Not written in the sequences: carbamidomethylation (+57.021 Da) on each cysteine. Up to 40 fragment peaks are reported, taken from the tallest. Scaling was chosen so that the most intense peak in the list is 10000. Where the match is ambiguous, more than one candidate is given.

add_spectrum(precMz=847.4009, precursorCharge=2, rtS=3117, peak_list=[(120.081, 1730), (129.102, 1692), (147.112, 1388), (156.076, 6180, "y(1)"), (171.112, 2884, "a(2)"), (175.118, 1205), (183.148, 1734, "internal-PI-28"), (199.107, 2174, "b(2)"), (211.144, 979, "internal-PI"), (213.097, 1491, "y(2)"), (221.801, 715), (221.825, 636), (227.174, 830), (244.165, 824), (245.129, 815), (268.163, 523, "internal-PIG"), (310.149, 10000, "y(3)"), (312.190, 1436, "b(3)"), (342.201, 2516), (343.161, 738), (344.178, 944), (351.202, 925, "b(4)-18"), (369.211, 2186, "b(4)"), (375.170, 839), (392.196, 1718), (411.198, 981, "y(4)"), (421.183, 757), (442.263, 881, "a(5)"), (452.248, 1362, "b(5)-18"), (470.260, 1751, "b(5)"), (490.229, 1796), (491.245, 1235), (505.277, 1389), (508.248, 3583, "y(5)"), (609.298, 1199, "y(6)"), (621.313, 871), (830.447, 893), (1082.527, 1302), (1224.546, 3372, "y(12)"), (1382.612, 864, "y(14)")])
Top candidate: TPIGTPAMNMATPTPGH (0.99)
Molecular formula: C72H116N20O23S2; Share of listed intensity explained: 64%; Bond coverage: 10 of 16; From protein: Splicing factor 3B subunit 1 (Sf3b1, Q99NB9); Species: Mus musculus; Observed mass: 1692.787 Da

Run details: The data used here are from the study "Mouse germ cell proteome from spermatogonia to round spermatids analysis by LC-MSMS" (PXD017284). Origin (species): Mus musculus. Experimental condition: material: male germ cells; fraction: fraction 3. Digestion protease: trypsin. Instrument: Q Exactive HF; fragmentation: HCD.